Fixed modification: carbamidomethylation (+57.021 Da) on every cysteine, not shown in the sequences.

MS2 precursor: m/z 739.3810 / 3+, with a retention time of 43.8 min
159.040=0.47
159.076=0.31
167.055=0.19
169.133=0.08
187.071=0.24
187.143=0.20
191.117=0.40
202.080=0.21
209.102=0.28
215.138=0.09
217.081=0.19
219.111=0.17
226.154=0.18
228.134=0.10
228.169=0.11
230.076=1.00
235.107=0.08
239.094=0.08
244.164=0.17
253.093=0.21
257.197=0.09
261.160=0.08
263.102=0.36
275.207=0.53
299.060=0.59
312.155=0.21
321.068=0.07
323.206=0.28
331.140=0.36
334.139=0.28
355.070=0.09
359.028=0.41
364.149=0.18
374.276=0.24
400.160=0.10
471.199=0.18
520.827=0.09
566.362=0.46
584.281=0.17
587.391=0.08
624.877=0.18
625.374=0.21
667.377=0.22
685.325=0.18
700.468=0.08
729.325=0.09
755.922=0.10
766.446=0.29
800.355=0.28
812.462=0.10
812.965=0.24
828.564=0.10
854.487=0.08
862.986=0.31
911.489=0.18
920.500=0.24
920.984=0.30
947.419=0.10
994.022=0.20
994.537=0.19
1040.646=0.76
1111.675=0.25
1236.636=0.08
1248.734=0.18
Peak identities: y2 +KK = 275.207 | y3 +V = 374.276 | y5 +NV = 587.391 | y6 +L = 700.468 | y7 +K = 828.564 | y9 +PD = 1040.646 | y9++ = 520.827 | y10 +A = 1111.675 | y11 +H = 1248.734 | y11++ = 624.877 | y13++ +FD = 755.922 | y14++ +L = 812.462 | y15++ +T = 862.986 | y16++ +D = 920.500 | y17++ +F = 994.022 | b1 +(carb)-D = 159.040 | b2 +A = 230.076 | y2-H2O = 257.197 | y16-H2O++ = 911.489 | a2 = 202.080 | int AFD = 334.139 | int FDT = 364.149 | int FDH = 400.160 | int FDHA = 471.199 | int PDKLNV = 667.377 | y11++ isotope = 625.374
Ranking:
#1 (carb)-DAFDTLFDHAPDKLNVVKK	very high
Calculated monoisotopic mass: 2215.1273 Da
Precursor mass error: -2.8 ppm
Bond coverage: 14 of 18
Source protein: Alpha-parvin (PARVA, Q9NVD7)
Position in protein: 248-266
Species: Homo sapiens
Measured neutral mass: 2215.121 Da
Order not fixed by the main ion series: F7-D8, P11-D12, N15-V16

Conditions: The sample analysed here came from Homo sapiens. The sample: material: lung tissue; clinical group: adjacent non-tumor lung; method: label-free LC-MS/MS, Q Exactive, basic reversed-phase fractionation; fraction: bRPLC fraction 02. The protein sample was treated with trypsin for digestion. Fragmentation | HCD.